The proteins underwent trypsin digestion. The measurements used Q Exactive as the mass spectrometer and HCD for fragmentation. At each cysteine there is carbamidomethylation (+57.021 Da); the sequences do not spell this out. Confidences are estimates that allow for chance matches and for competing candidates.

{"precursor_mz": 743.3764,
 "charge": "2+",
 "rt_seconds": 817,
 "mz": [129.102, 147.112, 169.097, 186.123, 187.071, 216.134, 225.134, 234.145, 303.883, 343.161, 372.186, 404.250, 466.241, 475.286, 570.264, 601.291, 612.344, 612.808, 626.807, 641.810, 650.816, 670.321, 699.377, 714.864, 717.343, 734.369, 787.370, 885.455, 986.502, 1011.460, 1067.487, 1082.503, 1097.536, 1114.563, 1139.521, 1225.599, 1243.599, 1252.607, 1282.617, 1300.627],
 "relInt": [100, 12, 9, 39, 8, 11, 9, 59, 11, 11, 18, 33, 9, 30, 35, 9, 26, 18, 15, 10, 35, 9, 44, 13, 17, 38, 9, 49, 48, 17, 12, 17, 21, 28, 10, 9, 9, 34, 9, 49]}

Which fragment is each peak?
129.102 y1-H2O+, 234.145 y2+, 885.455 y8+, 1300.627 y12+, 986.502 y9+, 699.377 y7+, 186.123 b2+, 734.369 precursor-H2O++, 650.816 y12++, 570.264 b11++, 1252.607 b12+, 404.250 y4+, 475.286 y5+, 1114.563 y10+, 612.344 y6+, 1097.536 y10-NH3+, 372.186 b4+, 1011.460 b9+, 1082.503 b10+, 626.807 b12++, 714.864 y13++, 147.112 y1+, 216.134 y2-H2O+, 1139.521 b11+, 641.810 y12-H2O++, 1243.599 y11+, 225.134 b3-H2O+, 601.291 b6+, 1282.617 y12-H2O+, 1225.599 y11-H2O+, 169.097 b2-NH3+, 670.321 b13++, 787.370 b7+, 187.071 int(GE)

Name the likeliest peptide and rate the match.
GKGEQTWSHAGISK (confidence 0.99)